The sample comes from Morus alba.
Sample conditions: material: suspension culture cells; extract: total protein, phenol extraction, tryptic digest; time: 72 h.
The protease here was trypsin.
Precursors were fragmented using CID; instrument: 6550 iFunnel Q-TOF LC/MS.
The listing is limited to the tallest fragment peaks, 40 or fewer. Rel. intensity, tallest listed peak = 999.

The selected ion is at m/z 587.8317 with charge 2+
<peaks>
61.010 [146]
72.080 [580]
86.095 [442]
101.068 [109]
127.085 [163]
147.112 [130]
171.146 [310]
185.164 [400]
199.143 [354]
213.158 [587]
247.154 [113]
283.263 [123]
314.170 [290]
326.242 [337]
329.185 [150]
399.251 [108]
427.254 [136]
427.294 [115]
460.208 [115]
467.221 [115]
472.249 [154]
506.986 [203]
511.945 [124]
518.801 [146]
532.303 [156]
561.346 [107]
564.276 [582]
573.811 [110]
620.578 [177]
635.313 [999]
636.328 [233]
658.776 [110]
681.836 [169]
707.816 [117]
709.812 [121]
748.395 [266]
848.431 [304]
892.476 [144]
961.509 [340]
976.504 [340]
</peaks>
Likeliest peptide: VVDLLAPYQ(deam)R (fairly high, 95%)
PTMs: deamidation on Q9; Molecular formula: C54H87N13O16; Calculated mass: 1173.6394 Da; Intensity explained: 45%; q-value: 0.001; Order taken from the database: Y8-R10
Identified fragments: y3 = 467.221, y4 = 564.276, y5 = 635.313, y6 = 748.395, y8 = 976.504, b2 = 199.143, b3 = 314.170, b4 = 427.254, a2 = 171.146, Imm-V = 72.080, Imm-L/I = 86.095